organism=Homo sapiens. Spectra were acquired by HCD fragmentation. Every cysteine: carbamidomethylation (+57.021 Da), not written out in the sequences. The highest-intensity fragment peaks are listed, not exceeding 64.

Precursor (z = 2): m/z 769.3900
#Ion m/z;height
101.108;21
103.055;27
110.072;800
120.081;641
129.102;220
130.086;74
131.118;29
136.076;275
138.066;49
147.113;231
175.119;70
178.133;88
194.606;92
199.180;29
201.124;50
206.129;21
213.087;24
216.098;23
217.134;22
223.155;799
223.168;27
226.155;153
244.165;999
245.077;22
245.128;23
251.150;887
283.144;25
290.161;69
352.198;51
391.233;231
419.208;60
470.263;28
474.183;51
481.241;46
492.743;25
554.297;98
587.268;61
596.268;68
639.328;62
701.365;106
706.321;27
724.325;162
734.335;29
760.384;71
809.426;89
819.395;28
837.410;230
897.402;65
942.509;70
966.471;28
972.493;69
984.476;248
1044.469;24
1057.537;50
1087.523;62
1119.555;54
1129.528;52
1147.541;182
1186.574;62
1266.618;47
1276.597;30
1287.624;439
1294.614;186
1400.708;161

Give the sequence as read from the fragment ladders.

The precursor at m/z 769.3900 with charge 2+ has a neutral mass of 1536.765 Da.

y ions in order from the C-terminus, measured from water plus a proton (19.018):
y1 147.113: +128.095 = K
y2 244.165: +97.052 = P
y3 391.233: +147.068 = F
y4 554.297: +163.064 = Y
y5 701.365: +147.068 = F
y7 942.509: +241.144 = a gap that may be L/I + Q (this step gives no order)
y8 1057.537: +115.028 = D
y9 1186.574: +129.037 = E
y10 1287.624: +101.050 = T
y11 1400.708: +113.084 = L/I
End of the y ladder to MH+: 137.06 = H

In the b series, reading runs from the N-terminus and begins at a proton (1.007):
b2 251.150: +250.143 = a gap that may be H + L/I (this step gives no order)
b3 352.198: +101.048 = T
b4 481.241: +129.043 = E
b5 596.268: +115.027 = D
b6 724.325: +128.057 = Q
b7 837.410: +113.085 = L/I
b8 984.476: +147.066 = F
b9 1147.541: +163.065 = Y
b10 1294.614: +147.073 = F
Interval from the last b ion to the full peptide (MH+ less H2O): 225.15 = a gap that may be K + P (this step gives no order)

HLTEDQIFYFPK, calculated mass 1536.761 Da, is the peptide that was matched. The masses do not tell L from I, so that choice is not read from the ladders.

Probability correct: 99%
Fragment annotation: y2 at 244.165, b2 at 251.150, imm. H at 110.072, a2 at 223.155, imm. F at 120.081, y10 at 1287.624, imm. Y at 136.076, b8 at 984.476, y3 at 391.233, y1 at 147.113, b7 at 837.410, y1-H2O at 129.102, b10 at 1294.614, b9 at 1147.541, b6 at 724.325, y11 at 1400.708, y2-H2O at 226.155, y5 at 701.365, y4 at 554.297, y1-NH3 at 130.086, precursor-H2O 2+ at 760.384, y7 at 942.509, b5 at 596.268, y9 at 1186.574, b7 2+ at 419.208, b9-H2O at 1129.528, internal TEDQ at 474.183, b3 at 352.198, y8 at 1057.537, a10 at 1266.618, b4 at 481.241, b10-H2O at 1276.597, b8-H2O at 966.471, b7-H2O at 819.395, b6-H2O at 706.321, b8 2+ at 492.743, internal FP at 245.128, internal ED at 245.077, internal FP-CO at 217.134, imm. K at 101.108